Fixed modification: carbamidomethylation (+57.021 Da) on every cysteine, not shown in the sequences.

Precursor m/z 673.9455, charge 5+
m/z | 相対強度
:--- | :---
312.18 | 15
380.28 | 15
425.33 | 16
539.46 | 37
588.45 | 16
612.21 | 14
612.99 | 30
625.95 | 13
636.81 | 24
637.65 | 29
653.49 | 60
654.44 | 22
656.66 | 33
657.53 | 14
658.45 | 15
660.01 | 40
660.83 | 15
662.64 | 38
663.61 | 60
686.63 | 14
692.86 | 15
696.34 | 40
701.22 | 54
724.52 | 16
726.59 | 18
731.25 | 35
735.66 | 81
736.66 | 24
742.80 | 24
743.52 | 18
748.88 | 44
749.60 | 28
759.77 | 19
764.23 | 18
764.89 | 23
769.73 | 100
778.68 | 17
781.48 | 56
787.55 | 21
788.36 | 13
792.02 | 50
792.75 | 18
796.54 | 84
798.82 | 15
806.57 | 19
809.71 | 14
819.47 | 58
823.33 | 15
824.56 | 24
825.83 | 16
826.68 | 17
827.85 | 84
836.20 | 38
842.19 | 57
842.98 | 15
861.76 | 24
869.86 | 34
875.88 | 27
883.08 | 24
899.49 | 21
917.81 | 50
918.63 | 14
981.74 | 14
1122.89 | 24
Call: ALEDHPLREYFTTATNLRDPLSTANNLHR - 99%
PTMs: none; Molecular formula: C146H229N45O47; Monoisotopic mass: 3364.6912 Da; Share of listed intensity explained: 23%; Cleavages seen: 12 of 28; Protein match: Translation initiation factor IF-2, chloroplastic (Tb07.28B13.850, Q57WE3); Protein positions: 153-181
Fragment matches: 312.18 y2 | 425.33 y3 | 539.46 y4 | 612.99 b10^2 | 653.49 y5 | 654.44 y5 M+1 | 663.61 b6 | 686.63 b11^2 | 724.52 y6 | 748.88 b19^3 | 781.48 b20^3 | 787.55 b13^2 | 823.33 b14^2 | 861.76 y15^2 | 1122.89 b19^2 or y10

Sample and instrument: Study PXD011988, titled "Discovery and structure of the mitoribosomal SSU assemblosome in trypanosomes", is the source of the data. Origin (species): Trypanosoma brucei brucei TREU927. The sample was digested using trypsin. What were the spectra measured on? LTQ Orbitrap Elite. The fragment scans are low resolution (about ±0.5 m/z).